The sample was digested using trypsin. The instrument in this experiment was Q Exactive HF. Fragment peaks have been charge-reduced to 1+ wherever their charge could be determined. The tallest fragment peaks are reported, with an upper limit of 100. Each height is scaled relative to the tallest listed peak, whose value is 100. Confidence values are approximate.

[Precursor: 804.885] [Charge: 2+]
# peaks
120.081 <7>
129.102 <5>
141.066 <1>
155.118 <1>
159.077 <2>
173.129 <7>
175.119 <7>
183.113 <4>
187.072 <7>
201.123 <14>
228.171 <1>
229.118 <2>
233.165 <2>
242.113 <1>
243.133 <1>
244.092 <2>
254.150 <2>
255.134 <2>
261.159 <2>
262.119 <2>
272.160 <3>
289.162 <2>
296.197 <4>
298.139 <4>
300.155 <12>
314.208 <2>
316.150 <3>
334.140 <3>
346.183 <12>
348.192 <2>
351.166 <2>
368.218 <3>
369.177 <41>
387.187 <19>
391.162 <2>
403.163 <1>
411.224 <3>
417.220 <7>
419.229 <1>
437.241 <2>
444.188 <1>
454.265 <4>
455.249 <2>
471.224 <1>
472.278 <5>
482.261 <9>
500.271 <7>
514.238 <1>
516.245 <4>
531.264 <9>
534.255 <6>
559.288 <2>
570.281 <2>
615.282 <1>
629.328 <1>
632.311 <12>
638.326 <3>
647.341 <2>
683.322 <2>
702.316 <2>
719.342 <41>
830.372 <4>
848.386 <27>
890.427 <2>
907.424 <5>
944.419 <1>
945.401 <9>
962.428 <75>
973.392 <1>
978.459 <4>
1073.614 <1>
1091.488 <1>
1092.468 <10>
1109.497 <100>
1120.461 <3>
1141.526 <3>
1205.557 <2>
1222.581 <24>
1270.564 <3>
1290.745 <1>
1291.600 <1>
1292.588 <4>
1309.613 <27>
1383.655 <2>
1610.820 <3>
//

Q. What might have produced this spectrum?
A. {"WISLFNESTNAGNR": "90%"}

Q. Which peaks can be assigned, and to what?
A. y1 +R 175.12, y2 +N 289.16, y3 +G 346.18, y4 +A 417.22, y5 +N 531.26, y6 +T 632.31, y7 +S 719.34, y8 +E 848.39, y9 +N 962.43, y10 +F 1109.50, y11 +L 1222.58, y12 +S 1309.61, y5-NH3 514.24, y6-NH3 615.28, y7-NH3 702.32, y7-H2O^2+ 351.17, y8-H2O 830.37, y9-H2O 944.42, y9-NH3 945.40, y10-H2O 1091.49, y10-NH3 1092.47, y11-NH3 1205.56, y12-H2O 1291.60, y12-NH3 1292.59, int(IS-CO) 173.13, int(IS-H2O) 183.11, int(IS) 201.12, int(LF-CO) 233.17, int(NE) 244.09, int(LF) 261.16, int(FN) 262.12, int(ISL-H2O) 296.20, int(ISL) 314.21, int(SLF) 348.19, int(FNE) 391.16, imm. F 120.08